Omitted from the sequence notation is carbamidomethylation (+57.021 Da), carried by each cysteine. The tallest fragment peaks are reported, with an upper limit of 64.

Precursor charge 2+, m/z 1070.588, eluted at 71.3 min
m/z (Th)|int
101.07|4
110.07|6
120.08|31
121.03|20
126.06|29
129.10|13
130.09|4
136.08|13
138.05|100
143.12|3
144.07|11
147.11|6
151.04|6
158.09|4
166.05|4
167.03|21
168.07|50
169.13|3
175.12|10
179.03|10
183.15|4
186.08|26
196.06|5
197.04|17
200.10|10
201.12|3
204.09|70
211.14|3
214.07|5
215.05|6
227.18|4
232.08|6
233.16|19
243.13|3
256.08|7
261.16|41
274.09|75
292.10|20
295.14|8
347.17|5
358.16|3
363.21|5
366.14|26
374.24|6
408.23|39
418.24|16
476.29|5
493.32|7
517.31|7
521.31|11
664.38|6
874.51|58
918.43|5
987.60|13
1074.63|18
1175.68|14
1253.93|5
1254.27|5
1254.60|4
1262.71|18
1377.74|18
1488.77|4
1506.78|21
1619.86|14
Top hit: LFFILEDSTSLPLFVGSVR
Confidence: 0.99
PTMs: none | Share of listed intensity explained: 37% | Bond coverage: 14 of 18 | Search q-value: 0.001 | Order taken from the database: L1-F2, P12-L13, G16-V18
Identified fragments:
* 874.51 = y8
* 261.16 = b2
* 408.23 = b3
* 120.08 = imm F
* 1506.78 = y14
* 233.16 = a2
* 1377.74 = y13
* 1074.63 = y10
* 1262.71 = y12
* 418.24 = y4
* 1619.86 = y15
* 1175.68 = y11
* 987.60 = y9
* 521.31 = b4
* 175.12 = y1
* 517.31 = y5
* 493.32 = a4
* 374.24 = int. FIL
* 664.38 = y6
* 158.09 = y1-NH3
* 1488.77 = y14-H2O
* 358.16 = int. LED

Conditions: The protein sample was treated with trypsin for digestion. Spectrometer: Q Exactive HF-X.